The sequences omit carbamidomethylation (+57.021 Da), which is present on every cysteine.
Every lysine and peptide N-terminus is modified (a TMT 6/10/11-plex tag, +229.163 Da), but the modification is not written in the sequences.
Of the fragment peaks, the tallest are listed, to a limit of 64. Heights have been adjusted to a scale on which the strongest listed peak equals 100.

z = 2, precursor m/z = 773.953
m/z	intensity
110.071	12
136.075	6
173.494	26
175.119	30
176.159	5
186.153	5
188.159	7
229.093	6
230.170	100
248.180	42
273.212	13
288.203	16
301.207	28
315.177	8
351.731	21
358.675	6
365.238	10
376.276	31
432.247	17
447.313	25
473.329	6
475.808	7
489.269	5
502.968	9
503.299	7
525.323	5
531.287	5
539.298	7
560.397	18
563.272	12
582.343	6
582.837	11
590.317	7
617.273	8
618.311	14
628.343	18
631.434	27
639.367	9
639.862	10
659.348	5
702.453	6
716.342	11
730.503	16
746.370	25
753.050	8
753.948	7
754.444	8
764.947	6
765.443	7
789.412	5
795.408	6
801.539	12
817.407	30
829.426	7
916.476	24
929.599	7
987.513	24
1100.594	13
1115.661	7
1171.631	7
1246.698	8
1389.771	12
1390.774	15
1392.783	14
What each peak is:
m/z 230.170: whole tag
m/z 273.212: a1
m/z 301.207: b1
m/z 376.276: y1
m/z 432.247: b2
m/z 447.313: y2
m/z 489.269: b3
m/z 560.397: y3
m/z 590.317: a4
m/z 618.311: b4
m/z 631.434: y4
m/z 730.503: y5
m/z 746.370: b5
m/z 764.947: p-H2O(2+)
m/z 765.443: p-NH3(2+)
m/z 789.412: a6
m/z 801.539: y6
m/z 817.407: b6
m/z 916.476: b7
m/z 929.599: y7
m/z 987.513: b8
m/z 1100.594: b9
m/z 1115.661: y9
m/z 1171.631: b10
m/z 1246.698: y10
Call: AMGEQAVALAK, confident, 99%
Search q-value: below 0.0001; Observed mass: 1545.891 Da

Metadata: Species sampled: Sus scrofa domesticus. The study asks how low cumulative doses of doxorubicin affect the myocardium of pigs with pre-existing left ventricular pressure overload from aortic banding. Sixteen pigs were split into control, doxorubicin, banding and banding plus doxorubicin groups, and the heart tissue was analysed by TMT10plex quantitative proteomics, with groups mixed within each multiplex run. Sample conditions: strain: Large White; material: myocardial tissue. Digestion of the proteins employed trypsin. The fragmentation method was HCD, and the measurements were made on Orbitrap Fusion.